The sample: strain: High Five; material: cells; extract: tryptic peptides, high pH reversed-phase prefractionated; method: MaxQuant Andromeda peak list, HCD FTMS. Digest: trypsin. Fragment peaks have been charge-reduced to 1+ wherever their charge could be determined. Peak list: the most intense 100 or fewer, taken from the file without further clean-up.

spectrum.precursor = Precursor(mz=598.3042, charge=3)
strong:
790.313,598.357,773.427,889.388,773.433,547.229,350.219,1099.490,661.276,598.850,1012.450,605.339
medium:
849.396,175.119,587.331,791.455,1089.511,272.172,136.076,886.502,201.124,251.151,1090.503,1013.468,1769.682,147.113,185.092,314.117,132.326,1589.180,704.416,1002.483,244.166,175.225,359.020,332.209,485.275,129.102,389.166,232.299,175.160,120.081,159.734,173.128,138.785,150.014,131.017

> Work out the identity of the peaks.
175.12,y1
547.23,y4
661.28,y5
790.31,y6
889.39,y7
1002.48,y8
1089.51,y9
251.15,b2
350.22,b3
605.34,b6
704.42,b7
791.46,b8
332.21,b3-H2O
587.33,b6-H2O
773.43,b8-H2O
886.50,b9-H2O
173.13,int(SL-CO)
201.12,int(SL)

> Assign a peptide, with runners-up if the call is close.
HLVPASVSLVENPC(+57.02)DR
Estimated probability: 99%

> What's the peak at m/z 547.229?
m/z 547.229 is y4: the last 4 residues (PCDR), charge 1+.